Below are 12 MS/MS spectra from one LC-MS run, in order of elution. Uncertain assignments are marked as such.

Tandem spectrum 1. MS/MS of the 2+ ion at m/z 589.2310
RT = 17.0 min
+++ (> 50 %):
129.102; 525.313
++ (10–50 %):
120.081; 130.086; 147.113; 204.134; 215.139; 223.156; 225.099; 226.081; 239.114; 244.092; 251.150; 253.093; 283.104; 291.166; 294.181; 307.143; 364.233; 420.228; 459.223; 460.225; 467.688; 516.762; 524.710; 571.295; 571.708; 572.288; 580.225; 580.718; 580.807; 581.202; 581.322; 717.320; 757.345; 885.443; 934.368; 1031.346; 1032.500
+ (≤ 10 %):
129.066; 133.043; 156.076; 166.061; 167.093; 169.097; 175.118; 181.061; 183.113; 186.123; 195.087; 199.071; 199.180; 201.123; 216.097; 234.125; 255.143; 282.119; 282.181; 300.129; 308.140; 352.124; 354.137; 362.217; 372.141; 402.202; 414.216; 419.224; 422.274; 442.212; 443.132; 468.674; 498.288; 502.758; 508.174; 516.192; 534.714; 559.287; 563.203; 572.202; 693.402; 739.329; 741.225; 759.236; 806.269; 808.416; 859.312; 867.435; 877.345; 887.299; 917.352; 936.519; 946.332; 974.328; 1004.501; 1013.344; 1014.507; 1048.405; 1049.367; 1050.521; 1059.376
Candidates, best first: {"ENGC[Carbamidomethyl]FEQSGK, carrying a sodium ion in place of a proton (+21.982 Da) at an undetermined site": "high, 90%"}
What each peak is: 147.11 = y1 +K | 204.13 = y2 +G | 291.17 = y3 +S | 419.22 = y4 +Q | 717.32 = y6 +FE[Cation:Na] | 877.35 = y7 +C[Carbamidomethyl] | 934.37 = y8 +G | 467.69 = y8 2+ | 1048.41 = y9 +N | 524.71 = y9 2+ | 244.09 = b2 +EN | 759.24 = b6 | 887.30 = b7 +Q | 974.33 = b8 +S | 1031.35 = b9 +G | 129.10 = y1-H2O | 130.09 = y1-NH3 | 186.12 = y2-H2O | 402.20 = y4-NH3 | 516.19 = y9-NH3 2+ | 226.08 = b2-H2O | 283.10 = b3-H2O | 443.13 = b4-H2O | 741.23 = b6-H2O | 1013.34 = b9-H2O | 216.10 = a2 | 946.33 = a8 | 580.23 = prec-H2O 2+ | 580.72 = prec-NH3 2+ | 120.08 = imm(F) | 133.04 = imm(C(cam))

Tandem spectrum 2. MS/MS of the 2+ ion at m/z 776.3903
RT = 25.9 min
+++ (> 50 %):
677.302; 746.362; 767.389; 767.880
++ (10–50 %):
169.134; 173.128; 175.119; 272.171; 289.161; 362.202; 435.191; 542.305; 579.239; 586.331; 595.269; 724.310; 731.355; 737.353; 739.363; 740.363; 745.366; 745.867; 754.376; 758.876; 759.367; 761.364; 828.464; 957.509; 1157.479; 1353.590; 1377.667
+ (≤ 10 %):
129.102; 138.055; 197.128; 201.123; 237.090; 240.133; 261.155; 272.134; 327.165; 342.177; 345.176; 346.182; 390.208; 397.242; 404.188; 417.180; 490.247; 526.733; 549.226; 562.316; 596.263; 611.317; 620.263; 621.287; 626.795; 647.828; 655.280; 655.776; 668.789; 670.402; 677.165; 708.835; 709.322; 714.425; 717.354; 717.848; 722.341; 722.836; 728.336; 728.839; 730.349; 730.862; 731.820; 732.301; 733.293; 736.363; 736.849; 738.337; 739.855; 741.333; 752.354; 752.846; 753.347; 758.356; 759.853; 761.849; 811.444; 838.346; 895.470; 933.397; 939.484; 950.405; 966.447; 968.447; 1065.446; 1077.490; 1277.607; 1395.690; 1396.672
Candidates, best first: {"GSISIDENKPVTNR and a sodium ion in place of a proton (+21.982 Da), position not fixed by the fragments": "high, 90%"}
What each peak is: 175.12 = y1 +R | 289.16 = y2 +N | 390.21 = y3 +T | 586.33 = y5 +PV | 714.43 = y6 +K | 828.46 = y7 +N | 957.51 = y8 +E | 345.18 = b4 | 595.27 = b6 +ID[Cation:Na] | 724.31 = b7 +E | 838.35 = b8 +N | 966.45 = b9 +K | 1377.67 = b13 | 272.13 = y2-NH3 | 811.44 = y7-NH3 | 1077.49 = y9-NH3 | 1277.61 = y11-NH3 | 739.36 = y13-NH3 2+ | 240.13 = b3-H2O | 327.17 = b4-H2O | 767.39 = prec-H2O 2+ | 767.88 = prec-NH3 2+

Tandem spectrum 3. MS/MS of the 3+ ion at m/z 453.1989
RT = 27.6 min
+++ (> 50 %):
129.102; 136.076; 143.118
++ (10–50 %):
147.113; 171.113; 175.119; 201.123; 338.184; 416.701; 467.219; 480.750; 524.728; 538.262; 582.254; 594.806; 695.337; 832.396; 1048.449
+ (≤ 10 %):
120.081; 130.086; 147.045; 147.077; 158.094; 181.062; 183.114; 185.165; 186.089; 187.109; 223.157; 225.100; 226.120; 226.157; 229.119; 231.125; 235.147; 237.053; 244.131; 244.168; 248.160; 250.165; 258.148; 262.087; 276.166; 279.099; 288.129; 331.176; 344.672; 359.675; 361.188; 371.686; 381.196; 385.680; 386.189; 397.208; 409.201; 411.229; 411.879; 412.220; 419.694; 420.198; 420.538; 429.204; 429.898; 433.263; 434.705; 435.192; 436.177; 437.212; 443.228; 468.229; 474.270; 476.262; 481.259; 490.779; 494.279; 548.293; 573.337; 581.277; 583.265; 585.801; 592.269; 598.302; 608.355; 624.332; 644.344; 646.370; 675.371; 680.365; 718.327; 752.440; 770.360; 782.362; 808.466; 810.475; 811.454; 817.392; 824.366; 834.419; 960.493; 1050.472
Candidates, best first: {"SHREPYYDYAG": "low, 50%"}
What each peak is: 147.08 = y2 +AG | 225.10 = b2 +SH | 381.20 = b3 +R | 770.36 = b6 +EPY | 385.68 = b6 2+ | 467.22 = b7 2+ +Y | 1048.45 = b8 +D | 524.73 = b8 2+ | 136.08 = imm(Y)

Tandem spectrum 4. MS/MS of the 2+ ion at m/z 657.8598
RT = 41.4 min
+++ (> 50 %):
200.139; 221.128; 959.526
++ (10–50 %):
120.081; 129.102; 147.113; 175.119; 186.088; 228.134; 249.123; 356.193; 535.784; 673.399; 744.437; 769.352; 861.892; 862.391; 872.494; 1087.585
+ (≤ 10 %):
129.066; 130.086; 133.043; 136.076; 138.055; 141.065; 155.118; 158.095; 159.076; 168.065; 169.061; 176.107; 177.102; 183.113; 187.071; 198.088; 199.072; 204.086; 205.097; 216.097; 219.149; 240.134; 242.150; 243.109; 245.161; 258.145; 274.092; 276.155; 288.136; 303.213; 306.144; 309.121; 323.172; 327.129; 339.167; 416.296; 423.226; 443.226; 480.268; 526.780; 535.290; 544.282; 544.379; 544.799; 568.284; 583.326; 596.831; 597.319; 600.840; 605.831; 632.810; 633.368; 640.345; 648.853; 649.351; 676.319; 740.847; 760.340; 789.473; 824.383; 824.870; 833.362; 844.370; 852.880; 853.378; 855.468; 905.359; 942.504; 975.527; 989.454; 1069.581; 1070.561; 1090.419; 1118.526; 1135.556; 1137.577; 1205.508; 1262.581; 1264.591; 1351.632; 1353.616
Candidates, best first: {"NLQSQAEQLKR": "very high, 99%"}
Modifications: none
What each peak is: 175.12 = y1 +R | 303.21 = y2 +K | 416.30 = y3 +L | 673.40 = y5 +EQ | 744.44 = y6 +A | 872.49 = y7 +Q | 959.53 = y8 +S | 480.27 = y8 2+ | 1087.59 = y9 +Q | 600.84 = y10 2+ +L | 228.13 = b2 +NL | 356.19 = b3 +Q | 443.23 = b4 +S | 158.10 = y1-NH3 | 855.47 = y7-NH3 | 942.50 = y8-NH3 | 1069.58 = y9-H2O | 1070.56 = y9-NH3 | 535.29 = y9-H2O 2+ | 535.78 = y9-NH3 2+ | 339.17 = b3-NH3 | 200.14 = a2 | 648.85 = prec-H2O 2+ | 649.35 = prec-NH3 2+

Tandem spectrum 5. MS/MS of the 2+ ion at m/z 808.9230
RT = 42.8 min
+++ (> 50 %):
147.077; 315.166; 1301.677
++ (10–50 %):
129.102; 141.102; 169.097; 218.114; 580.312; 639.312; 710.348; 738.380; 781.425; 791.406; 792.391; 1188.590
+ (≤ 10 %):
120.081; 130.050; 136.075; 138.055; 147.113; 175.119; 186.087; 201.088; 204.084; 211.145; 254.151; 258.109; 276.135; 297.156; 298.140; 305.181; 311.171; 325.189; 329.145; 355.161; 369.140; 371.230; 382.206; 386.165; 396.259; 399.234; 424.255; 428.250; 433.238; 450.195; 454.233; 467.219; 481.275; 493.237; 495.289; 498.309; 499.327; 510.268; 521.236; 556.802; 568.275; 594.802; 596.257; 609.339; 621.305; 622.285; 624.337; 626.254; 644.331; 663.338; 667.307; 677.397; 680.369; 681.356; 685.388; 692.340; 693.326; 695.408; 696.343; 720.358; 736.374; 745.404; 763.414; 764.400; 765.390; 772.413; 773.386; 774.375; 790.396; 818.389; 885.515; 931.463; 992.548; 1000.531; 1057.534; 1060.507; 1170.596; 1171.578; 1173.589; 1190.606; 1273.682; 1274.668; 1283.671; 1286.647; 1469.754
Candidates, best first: no reliable match

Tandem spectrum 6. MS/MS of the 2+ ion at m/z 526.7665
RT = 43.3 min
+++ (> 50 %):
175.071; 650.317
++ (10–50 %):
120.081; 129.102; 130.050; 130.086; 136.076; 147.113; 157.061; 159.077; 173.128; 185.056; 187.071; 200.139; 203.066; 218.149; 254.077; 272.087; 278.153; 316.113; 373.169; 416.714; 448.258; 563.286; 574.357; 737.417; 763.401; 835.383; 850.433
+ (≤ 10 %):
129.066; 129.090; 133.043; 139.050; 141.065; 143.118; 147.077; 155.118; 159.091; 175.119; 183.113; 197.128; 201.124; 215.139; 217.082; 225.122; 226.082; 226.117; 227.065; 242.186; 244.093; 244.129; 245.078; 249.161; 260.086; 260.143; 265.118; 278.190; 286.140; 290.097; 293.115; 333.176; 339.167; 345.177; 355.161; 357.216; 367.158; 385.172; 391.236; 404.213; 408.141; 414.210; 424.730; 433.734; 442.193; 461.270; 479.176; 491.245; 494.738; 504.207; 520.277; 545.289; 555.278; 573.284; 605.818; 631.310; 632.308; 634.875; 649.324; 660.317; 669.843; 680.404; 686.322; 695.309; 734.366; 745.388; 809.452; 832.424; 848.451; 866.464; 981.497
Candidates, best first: {"ADEYLKDAK": "very high, 99%"}
Modifications: none
What each peak is: 147.11 = y1 +K | 218.15 = y2 +A | 333.18 = y3 +D | 461.27 = y4 +K | 574.36 = y5 +L | 737.42 = y6 +Y | 866.46 = y7 +E | 433.73 = y7 2+ | 491.25 = y8 2+ +D | 187.07 = b2 +AD | 316.11 = b3 +E | 479.18 = b4 +Y | 835.38 = b7 +LKD | 129.10 = y1-H2O | 130.09 = y1-NH3 | 200.14 = y2-H2O | 201.12 = y2-NH3 | 848.45 = y7-H2O | 424.73 = y7-H2O 2+ | 159.08 = a2 | 408.14 = DEY internal | 520.28 = YLKD internal | 136.08 = imm(Y)

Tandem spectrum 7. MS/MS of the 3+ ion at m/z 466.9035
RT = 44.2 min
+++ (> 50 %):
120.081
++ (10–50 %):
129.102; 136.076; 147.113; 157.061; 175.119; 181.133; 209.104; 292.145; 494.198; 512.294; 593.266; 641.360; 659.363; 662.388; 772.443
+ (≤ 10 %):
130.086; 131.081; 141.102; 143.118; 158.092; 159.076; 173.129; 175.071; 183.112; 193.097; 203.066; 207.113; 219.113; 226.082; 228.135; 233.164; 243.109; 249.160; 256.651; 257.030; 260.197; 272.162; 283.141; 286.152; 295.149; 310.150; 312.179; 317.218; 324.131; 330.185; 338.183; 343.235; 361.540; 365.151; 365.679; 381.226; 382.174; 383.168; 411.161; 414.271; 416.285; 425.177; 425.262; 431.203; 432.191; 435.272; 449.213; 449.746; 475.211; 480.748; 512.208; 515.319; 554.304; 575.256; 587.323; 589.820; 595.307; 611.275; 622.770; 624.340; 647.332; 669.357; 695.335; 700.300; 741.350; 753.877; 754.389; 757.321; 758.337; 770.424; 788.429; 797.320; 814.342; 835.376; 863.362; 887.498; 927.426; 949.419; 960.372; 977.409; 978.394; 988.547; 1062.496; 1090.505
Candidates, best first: {"SDAHTVFQN[Ammonia-loss]VGLK": "low, 45%", "SDAHTVFQ[Ammonia-loss]NVGLK": "very low, 30%"}
What each peak is for the leading candidate: 147.11 = y1 +K | 260.20 = y2 +L | 317.22 = y3 +G | 416.29 = y4 +V | 641.36 = y6 +QN[Ammonia-loss] | 788.43 = y7 +F | 887.50 = y8 +V | 988.55 = y9 +T | 203.07 = b2 +SD | 411.16 = b4 +AH | 512.21 = b5 +T | 611.28 = b6 +V | 129.10 = y1-H2O | 130.09 = y1-NH3 | 624.34 = y6-NH3 | 554.30 = y10-H2O 2+ | 589.82 = y11-H2O 2+ | 647.33 = y12-H2O 2+ | 494.20 = b5-H2O | 593.27 = b6-H2O | 175.07 = a2 | 383.17 = a4 | 310.15 = AHT internal | 324.13 = DAH internal | 338.18 = HTV internal | 382.17 = QN[Ammonia-loss]VG internal | 425.18 = DAHT internal | 120.08 = imm(F)

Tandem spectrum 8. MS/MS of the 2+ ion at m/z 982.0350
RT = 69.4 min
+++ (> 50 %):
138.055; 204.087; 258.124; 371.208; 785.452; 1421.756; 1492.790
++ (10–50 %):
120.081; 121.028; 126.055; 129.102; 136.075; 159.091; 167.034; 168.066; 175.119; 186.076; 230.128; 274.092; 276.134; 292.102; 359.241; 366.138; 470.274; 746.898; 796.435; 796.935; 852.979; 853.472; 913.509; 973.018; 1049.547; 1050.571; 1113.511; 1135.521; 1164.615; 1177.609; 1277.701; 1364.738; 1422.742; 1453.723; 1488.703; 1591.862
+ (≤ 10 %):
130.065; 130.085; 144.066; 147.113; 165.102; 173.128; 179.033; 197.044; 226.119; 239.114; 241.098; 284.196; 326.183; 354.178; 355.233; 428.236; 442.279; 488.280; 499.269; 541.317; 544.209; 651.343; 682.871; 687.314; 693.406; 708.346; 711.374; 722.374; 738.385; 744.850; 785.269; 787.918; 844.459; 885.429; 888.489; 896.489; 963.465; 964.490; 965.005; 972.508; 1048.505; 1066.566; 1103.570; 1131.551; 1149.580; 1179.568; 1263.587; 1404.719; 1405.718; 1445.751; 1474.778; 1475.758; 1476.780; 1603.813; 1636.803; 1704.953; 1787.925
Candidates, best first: {"WALVAGSLNHQPSIEALR isolated at M+1": "very high, 99%"}
Modifications: none
What each peak is: 175.12 = y1 +R | 359.24 = y3 +AL | 488.28 = y4 +E | 785.45 = y7 +PSI | 913.51 = y8 +Q | 1050.57 = y9 +H | 1164.62 = y10 +N | 1277.70 = y11 +L | 1364.74 = y12 +S | 682.87 = y12 2+ | 1421.76 = y13 +G | 711.37 = y13 2+ | 1492.79 = y14 +A | 746.90 = y14 2+ | 1591.86 = y15 +V | 796.44 = y15 2+ | 1704.95 = y16 +L | 852.98 = y16 2+ | 888.49 = y17 2+ +A | 258.12 = b2 +WA | 371.21 = b3 +L | 470.27 = b4 +V | 541.32 = b5 +A | 1049.55 = b10 | 1177.61 = b11 +Q | 1474.78 = b14 +PSI | 1603.81 = b15 +E | 1787.93 = b17 +AL | 896.49 = y8-NH3 | 1404.72 = y13-NH3 | 1475.76 = y14-NH3 | 738.39 = y14-NH3 2+ | 787.92 = y15-NH3 2+ | 844.46 = y16-NH3 2+ | 230.13 = a2 | 442.28 = a4 | 972.51 = prec-H2O 2+ | 973.02 = prec-NH3 2+ | 226.12 = QP internal | 284.20 = ALV internal | 355.23 = ALVA internal | 159.09 = imm(W) | 796.94 = y15 2+ isotope | 1405.72 = y13-NH3 isotope

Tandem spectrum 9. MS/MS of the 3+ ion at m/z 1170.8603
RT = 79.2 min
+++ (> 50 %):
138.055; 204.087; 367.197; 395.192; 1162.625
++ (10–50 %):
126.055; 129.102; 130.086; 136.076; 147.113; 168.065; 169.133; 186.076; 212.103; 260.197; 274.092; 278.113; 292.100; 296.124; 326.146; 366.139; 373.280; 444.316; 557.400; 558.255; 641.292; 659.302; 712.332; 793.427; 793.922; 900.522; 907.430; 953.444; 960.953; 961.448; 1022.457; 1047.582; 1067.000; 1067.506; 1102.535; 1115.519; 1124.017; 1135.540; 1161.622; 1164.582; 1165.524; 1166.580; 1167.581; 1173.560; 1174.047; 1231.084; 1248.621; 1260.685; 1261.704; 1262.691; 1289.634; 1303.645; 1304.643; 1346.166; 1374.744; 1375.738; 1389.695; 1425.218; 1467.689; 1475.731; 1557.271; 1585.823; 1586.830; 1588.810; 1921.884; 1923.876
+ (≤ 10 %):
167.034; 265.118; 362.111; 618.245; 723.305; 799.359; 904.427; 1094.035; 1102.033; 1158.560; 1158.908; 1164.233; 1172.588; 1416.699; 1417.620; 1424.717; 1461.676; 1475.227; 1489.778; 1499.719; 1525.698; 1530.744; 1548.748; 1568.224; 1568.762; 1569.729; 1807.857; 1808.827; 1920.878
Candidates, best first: {"SNC[Carbamidomethyl]VQSGSALRDC[Carbamidomethyl]VTSDSSSYILDLAC[Carbamidomethyl]SDSVR isolated at M+1": "low, 60%"}
What each peak is: 723.31 = y6 | 907.43 = y8 +LA | 1022.46 = y9 +D | 1135.54 = y10 +L | 1248.62 = y11 +I | 362.11 = b3 +SNC[Carbamidomethyl] | 136.08 = imm(Y)

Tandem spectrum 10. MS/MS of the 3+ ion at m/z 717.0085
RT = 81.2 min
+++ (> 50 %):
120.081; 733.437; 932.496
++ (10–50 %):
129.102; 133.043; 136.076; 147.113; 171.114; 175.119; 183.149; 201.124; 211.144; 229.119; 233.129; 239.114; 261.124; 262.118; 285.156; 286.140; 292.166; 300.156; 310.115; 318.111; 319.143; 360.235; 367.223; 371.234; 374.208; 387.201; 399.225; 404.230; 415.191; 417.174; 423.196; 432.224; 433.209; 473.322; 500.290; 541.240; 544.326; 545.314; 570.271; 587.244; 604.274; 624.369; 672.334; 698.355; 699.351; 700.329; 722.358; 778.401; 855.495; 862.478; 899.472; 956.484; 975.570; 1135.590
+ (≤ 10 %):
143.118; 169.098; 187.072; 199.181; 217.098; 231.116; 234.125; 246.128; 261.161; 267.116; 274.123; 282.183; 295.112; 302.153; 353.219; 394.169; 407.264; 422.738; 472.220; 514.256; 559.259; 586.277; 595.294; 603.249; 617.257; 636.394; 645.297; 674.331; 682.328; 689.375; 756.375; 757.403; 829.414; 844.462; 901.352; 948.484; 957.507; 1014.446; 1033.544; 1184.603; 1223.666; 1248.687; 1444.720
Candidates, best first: {"FN[Deamidated]TEFTC[Carbamidomethyl]LC[Carbamidomethyl]IEPYIGKR": "very low, 25%"}
What each peak is: 175.12 = y1 +R | 360.24 = y3 +GK | 473.32 = y4 +I | 636.39 = y5 +Y | 733.44 = y6 +P | 367.22 = y6 2+ | 862.48 = y7 +E | 975.57 = y8 +I | 1135.59 = y9 +C[Carbamidomethyl] | 1248.69 = y10 +L | 901.35 = b7 | 844.46 = y7-H2O | 422.74 = y7-H2O 2+ | 374.21 = PYI internal | 120.08 = imm(F) | 133.04 = imm(C(cam)) | 136.08 = imm(Y)

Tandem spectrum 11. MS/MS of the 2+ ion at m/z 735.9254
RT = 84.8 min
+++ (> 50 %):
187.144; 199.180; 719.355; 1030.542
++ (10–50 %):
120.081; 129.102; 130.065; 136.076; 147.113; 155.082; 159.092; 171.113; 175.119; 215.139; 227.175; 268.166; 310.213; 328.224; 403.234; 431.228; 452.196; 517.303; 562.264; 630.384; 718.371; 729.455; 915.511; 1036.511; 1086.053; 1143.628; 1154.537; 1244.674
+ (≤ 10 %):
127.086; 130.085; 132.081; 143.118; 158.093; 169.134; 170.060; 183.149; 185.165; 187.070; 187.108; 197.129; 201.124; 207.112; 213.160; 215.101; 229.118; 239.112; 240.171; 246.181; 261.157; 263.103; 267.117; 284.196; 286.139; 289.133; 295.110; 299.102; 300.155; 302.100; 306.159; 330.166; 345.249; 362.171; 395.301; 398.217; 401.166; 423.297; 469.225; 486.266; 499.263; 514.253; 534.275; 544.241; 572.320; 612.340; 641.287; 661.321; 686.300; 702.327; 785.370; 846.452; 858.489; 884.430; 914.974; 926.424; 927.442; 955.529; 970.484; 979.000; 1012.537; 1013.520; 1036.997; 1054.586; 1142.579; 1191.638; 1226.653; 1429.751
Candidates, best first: {"LLTIN[Deamidated]GEVLGDVVK": "very high, 99%"}
Modifications: deamidation on N5
What each peak is: 147.11 = y1 +K | 246.18 = y2 +V | 345.25 = y3 +V | 517.30 = y5 +GD | 630.38 = y6 +L | 729.46 = y7 +V | 858.49 = y8 +E | 915.51 = y9 +G | 1030.54 = y10 +N[Deamidated] | 1143.63 = y11 +I | 572.32 = y11 2+ | 1244.67 = y12 +T | 227.18 = b2 +LL | 328.22 = b3 +T | 129.10 = y1-H2O | 130.09 = y1-NH3 | 1012.54 = y10-H2O | 1013.52 = y10-NH3 | 1226.65 = y12-H2O | 310.21 = b3-H2O | 423.30 = b4-H2O | 199.18 = a2 | 286.14 = IN[Deamidated]G internal | 302.10 = N[Deamidated]GE internal | 330.17 = TIN[Deamidated] internal | 401.17 = N[Deamidated]GEV internal

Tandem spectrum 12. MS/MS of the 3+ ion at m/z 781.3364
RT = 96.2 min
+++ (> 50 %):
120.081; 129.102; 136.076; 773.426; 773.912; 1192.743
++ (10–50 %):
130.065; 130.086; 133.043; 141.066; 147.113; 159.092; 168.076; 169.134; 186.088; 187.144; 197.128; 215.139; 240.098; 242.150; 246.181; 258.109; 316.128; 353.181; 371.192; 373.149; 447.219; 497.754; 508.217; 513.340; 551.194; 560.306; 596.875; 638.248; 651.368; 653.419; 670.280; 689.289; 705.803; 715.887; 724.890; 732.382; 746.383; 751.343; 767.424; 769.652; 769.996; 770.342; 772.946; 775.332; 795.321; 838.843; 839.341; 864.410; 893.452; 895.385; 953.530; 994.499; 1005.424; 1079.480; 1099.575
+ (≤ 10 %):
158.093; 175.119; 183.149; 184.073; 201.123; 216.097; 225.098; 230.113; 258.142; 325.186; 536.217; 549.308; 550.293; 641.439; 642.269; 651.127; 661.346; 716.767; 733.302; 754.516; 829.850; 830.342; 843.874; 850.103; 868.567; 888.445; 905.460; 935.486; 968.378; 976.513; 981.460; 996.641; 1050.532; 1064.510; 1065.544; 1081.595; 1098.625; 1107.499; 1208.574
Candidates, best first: {"QGFGYLSPDDTTEFWLGNEK, carrying a calcium ion in place of two protons (+37.947 Da) at an undetermined site": "high, 90%"}
What each peak is: 147.11 = y1 +K | 447.22 = y4 +GNE | 560.31 = y5 +L | 746.38 = y6 +W | 893.45 = y7 +F | 689.29 = y11 2+ | 795.32 = y13 2+ +PD | 838.84 = y14 2+ +S | 895.39 = y15 2+ +L | 1005.42 = y17 2+ +GY | 186.09 = b2 +QG | 129.10 = y1-H2O | 130.09 = y1-NH3 | 258.14 = y2-H2O | 168.08 = b2-H2O | 316.13 = b3-NH3 | 373.15 = b4-NH3 | 536.22 = b5-NH3 | 158.09 = a2 | 775.33 = prec-H2O 3+ | 120.08 = imm(F) | 136.08 = imm(Y) | 159.09 = imm(W) | 839.34 = y14 2+ isotope

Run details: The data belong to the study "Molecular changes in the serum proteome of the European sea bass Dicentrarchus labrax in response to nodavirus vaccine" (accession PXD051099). In terms of species, the sample is from Dicentrarchus labrax. Cleavage enzyme: trypsin. The spectra were recorded on Orbitrap Exploris 480.